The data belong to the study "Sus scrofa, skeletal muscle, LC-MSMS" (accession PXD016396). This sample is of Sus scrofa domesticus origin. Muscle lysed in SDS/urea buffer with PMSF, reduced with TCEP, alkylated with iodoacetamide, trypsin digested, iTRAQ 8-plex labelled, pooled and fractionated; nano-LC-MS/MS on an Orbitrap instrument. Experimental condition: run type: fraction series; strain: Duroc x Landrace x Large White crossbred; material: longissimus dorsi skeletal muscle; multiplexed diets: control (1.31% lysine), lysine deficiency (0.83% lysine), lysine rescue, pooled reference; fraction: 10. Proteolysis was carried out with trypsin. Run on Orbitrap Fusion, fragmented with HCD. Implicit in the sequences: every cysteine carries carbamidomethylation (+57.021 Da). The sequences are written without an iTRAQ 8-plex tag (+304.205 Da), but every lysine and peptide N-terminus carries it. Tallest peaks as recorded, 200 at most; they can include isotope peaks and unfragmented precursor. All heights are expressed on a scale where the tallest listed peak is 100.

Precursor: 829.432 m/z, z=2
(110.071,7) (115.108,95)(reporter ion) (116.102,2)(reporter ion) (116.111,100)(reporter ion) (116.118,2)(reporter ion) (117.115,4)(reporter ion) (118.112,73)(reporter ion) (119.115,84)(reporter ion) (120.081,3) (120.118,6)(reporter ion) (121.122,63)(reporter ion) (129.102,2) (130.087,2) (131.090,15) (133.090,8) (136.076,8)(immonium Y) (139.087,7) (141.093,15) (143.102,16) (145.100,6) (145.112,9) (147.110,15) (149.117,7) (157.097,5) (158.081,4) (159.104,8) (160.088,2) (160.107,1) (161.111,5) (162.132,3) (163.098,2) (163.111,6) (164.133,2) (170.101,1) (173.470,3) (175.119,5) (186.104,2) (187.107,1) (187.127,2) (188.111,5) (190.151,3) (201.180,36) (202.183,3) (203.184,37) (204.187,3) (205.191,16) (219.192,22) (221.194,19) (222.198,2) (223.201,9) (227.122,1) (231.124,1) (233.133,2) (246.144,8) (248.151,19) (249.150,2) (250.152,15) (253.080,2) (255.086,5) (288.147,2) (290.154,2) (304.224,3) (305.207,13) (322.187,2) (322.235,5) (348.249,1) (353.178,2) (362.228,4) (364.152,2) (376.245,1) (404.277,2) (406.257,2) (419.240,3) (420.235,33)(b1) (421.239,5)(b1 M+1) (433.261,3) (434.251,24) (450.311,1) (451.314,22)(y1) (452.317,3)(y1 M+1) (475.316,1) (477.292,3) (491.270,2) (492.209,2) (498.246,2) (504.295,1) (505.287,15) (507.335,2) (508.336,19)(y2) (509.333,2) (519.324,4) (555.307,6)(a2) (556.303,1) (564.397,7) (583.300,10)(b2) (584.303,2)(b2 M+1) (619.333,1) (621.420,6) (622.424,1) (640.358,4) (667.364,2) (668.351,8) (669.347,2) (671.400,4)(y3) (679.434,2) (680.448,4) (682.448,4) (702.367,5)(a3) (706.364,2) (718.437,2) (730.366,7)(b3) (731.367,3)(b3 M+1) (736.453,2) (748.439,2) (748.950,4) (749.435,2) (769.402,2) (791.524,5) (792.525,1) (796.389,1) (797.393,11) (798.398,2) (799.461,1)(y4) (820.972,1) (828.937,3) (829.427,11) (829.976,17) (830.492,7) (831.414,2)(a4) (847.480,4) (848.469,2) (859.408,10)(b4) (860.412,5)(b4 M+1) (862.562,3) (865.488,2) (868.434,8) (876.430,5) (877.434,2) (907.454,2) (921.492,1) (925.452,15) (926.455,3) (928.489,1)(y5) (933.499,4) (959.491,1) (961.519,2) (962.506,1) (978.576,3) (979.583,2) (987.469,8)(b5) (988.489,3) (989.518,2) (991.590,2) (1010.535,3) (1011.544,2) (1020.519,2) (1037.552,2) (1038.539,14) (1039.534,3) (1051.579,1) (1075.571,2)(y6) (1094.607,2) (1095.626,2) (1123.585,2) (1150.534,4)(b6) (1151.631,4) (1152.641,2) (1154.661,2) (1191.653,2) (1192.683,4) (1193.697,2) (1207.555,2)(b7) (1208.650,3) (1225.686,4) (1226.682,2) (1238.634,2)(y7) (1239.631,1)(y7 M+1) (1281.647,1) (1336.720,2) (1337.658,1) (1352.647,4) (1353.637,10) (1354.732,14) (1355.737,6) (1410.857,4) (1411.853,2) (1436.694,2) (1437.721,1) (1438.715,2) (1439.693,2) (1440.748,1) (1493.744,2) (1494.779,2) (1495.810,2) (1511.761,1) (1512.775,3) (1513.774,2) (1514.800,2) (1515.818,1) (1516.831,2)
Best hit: DYFEQYGK - 99%
Modifications: only the fixed ones | Elemental formula: C63[13C]14H112N16[15N]2O22 | Intensity explained: 43% | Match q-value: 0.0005 | Precursor neutral mass: 1656.849 Da | Residues whose order the peaks leave open: none
Further peaks fit a co-eluting peptide: EAYEAGLIGK, 2+, precursor 829.98. Ions: 505.287 is b2, 621.420 is y3, 668.351 is b3, 791.524 is y5, 797.393 is b4, 862.562 is y6, 868.434 is b5, 925.452 is b6, 1038.539 is b7, 1154.661 is y8